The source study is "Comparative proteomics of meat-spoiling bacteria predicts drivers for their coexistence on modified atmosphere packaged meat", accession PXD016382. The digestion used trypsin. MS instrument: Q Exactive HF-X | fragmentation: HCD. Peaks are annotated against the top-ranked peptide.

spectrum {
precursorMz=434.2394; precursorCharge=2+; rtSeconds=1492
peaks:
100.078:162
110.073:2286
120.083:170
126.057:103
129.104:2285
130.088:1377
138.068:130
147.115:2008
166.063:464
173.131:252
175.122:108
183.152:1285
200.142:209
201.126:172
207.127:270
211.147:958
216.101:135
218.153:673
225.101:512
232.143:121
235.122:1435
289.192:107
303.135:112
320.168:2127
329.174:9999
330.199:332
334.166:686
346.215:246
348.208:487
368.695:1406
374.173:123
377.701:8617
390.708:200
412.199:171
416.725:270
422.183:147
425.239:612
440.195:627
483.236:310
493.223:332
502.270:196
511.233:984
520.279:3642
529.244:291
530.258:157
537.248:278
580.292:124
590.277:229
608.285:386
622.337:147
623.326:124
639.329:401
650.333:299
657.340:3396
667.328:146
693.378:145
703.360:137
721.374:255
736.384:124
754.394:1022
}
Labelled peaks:
immonium H 110.073
y(1)-H2O 129.104
y(1)-NH3 130.088
y(1) 147.115
a(2) 183.152
y(2)-H2O 200.142
y(2)-NH3 201.126
PH-CO internal 207.127
b(2) 211.147
SGA internal 216.101
y(2) 218.153
HS internal 225.101
PH internal 235.122
y(3) 289.192
SSGA internal 303.135
y(7)-H2O^2+ 320.168
y(7)^2+ 329.174
b(3)-H2O 330.199
y(4) 346.215
b(3) 348.208
y(8)-H2O^2+ 368.695
y(8)^2+ 377.701
p-H2O^2+ 425.239
y(6)-H2O 502.270
y(6) 520.279
PHSSGA internal 537.248
a(7) 622.337
y(7)-H2O 639.329
b(7) 650.333
y(7) 657.340
a(8) 693.378
b(8)-H2O 703.360
b(8) 721.374
y(8)-H2O 736.384
y(8) 754.394
Top candidate: LPHSSGAAK
Estimated probability: 90%
Modified residues: none; Molecular formula: C37H62N12O12; Monoisotopic mass: 866.4610 Da; Mass error: +3.7 ppm; Residues whose order the peaks leave open: none